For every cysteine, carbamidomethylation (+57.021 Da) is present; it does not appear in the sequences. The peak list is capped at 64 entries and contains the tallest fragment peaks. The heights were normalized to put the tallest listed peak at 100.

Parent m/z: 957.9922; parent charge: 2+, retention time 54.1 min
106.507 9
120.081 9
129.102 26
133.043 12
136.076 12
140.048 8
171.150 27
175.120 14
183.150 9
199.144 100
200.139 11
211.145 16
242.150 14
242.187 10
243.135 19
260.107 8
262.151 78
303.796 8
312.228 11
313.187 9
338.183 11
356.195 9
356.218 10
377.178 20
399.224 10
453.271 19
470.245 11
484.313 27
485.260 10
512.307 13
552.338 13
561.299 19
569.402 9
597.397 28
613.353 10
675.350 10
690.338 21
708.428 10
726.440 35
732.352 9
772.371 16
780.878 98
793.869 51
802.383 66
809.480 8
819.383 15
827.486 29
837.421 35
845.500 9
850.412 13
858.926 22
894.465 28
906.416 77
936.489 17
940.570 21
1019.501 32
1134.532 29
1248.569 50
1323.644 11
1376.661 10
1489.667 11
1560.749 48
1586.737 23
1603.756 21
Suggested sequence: VVLP(+15.99)SKNDINEEAIDSR (moderate, 70%)
Measured neutral mass: 1913.970 Da
Annotated peaks:
* 171.150 = a2
* 175.120 = y1
* 199.144 = b2
* 262.151 = y2
* 312.228 = b3
* 377.178 = y3
* 484.313 = a5
* 512.307 = b5
* 561.299 = y5
* 690.338 = y6
* 793.869 = y14-NH3++
* 802.383 = y14++
* 819.383 = y7
* 850.412 = y15-NH3++
* 858.926 = y15++
* 1586.737 = y14-NH3
* 1603.756 = y14

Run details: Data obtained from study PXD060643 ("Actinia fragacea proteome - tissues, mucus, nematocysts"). The sample originates from Actinia fragacea. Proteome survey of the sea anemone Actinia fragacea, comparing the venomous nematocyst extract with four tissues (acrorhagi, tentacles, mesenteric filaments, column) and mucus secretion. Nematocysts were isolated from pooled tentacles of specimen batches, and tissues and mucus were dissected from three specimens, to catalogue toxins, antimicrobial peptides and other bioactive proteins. The sample: extract: SDT buffer protein extract, trypsin digest. The proteins had been digested by trypsin. The instrument was Q Exactive HF, and the fragmentation method was HCD.